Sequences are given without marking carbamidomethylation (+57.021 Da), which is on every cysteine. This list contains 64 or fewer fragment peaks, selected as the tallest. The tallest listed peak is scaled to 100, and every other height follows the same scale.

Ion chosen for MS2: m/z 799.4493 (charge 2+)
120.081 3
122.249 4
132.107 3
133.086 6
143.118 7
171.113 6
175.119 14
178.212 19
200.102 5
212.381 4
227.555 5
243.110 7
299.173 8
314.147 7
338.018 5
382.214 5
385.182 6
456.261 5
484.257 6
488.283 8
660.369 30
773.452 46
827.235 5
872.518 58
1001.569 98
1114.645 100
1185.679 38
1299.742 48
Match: VAQNALEVLTALAER
Confidence in the match: firm
Alternative assignments: nothing close
Modifications: none | Formula: C69H120N20O23 | Explained intensity: 88% | Bonds covered: 10 of 14 | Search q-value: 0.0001
Fragment ions:
m/z 143.12: a2
m/z 171.11: b2
m/z 175.12: y1
m/z 200.10: internal AQ
m/z 243.11: internal QN
m/z 299.17: b3
m/z 314.15: internal AQN
m/z 385.18: internal AQNA
m/z 484.26: b5
m/z 488.28: y4
m/z 660.37: y6
m/z 773.45: y7
m/z 872.52: y8
m/z 1001.57: y9
m/z 1114.65: y10
m/z 1185.68: y11
m/z 1299.74: y12

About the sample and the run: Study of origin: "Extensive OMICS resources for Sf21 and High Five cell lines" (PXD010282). The study's record names Spodoptera frugiperda and Trichoplusia ni. Recorded for this sample: strain: High Five; material: cells; extract: tryptic peptides, high pH reversed-phase prefractionated; method: MaxQuant Andromeda peak list, HCD FTMS. The protein sample was treated with trypsin for digestion. Multiply charged fragments may be listed at their singly charged m/z, since the data were charge-deconvoluted.